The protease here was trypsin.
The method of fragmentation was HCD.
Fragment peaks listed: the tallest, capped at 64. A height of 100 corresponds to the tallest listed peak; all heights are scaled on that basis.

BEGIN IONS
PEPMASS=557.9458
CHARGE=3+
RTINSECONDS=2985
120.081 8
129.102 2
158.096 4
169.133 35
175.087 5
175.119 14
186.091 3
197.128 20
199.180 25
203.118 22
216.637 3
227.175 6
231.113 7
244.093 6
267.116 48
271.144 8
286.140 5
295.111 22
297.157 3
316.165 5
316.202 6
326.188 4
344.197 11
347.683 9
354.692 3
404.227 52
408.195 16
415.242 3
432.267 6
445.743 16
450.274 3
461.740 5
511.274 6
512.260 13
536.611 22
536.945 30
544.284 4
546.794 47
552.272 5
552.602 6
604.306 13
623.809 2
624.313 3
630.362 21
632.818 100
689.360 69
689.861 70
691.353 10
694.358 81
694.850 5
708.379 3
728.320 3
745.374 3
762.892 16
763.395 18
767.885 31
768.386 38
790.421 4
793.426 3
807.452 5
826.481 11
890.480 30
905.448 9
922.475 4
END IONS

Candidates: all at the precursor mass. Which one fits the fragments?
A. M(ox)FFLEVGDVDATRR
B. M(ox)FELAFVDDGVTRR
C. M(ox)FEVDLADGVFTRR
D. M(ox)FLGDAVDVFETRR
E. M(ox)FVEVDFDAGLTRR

D, i.e. M(ox)FLGDAVDVFETRR.

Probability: 0.99
Peak assignments: y1 at 175.119, y3 at 432.267, y3^2 at 216.637, y5 at 708.379, y5^2 at 354.692, y6 at 807.452, y6^2 at 404.227, y7 at 922.475, y7^2 at 461.740, y8^2 at 511.274, y9^2 at 546.794, y10^2 at 604.306, y11^2 at 632.818, y12^2 at 689.360, y13^2 at 762.892, b2 at 295.111, b3 at 408.195, y3-17 at 415.242, y4-17 at 544.284, y5-17 at 691.353, y6-17 at 790.421, y7-17 at 905.448, y11-18^2 at 623.809, b2-64 at 231.113, b3-64 at 344.197, a2 at 267.116, prec-64^3 at 536.611, prec-17^3 at 552.272, int. GDA at 244.093, int. LGD at 286.140, F immonium at 120.081, prec-64^3 M+1 at 536.945, prec-17^3 M+1 at 552.602, y11-18^2 M+1 at 624.313, y12^2 M+1 at 689.861, y13^2 M+1 at 763.395
Another precursor seems to contribute: LIPVPM(ox)VGFK/2 at m/z 558.83, with b2 at 227.175, y4 at 450.274, y6 at 694.358, y7 at 793.426, y8 at 890.480